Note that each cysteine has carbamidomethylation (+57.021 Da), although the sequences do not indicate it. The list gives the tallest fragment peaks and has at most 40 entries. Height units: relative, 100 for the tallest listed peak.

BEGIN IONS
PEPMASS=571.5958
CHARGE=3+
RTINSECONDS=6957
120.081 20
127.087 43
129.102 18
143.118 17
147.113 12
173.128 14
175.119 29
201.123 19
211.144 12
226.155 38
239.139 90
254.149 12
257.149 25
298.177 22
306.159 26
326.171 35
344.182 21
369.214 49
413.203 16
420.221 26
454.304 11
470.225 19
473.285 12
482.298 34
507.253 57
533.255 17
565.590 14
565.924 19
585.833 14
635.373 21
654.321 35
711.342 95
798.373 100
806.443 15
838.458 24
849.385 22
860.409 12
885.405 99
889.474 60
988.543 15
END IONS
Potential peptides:
  DTTTIVAEGNEAAVGAR, carrying a calcium ion in place of two protons (+37.947 Da) at an undetermined site - 25%
Explained peaks: y1 175.119; prec-NH3^3 565.924; y16^3 533.255; prec-H2O^3 565.590; y5 473.285

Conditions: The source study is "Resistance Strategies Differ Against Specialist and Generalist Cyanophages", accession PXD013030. Sample conditions: organism: Synechococcus; treatment: cyanophage infection. Digestion enzyme: trypsin. Spectra from Q Exactive, fragmentation method HCD.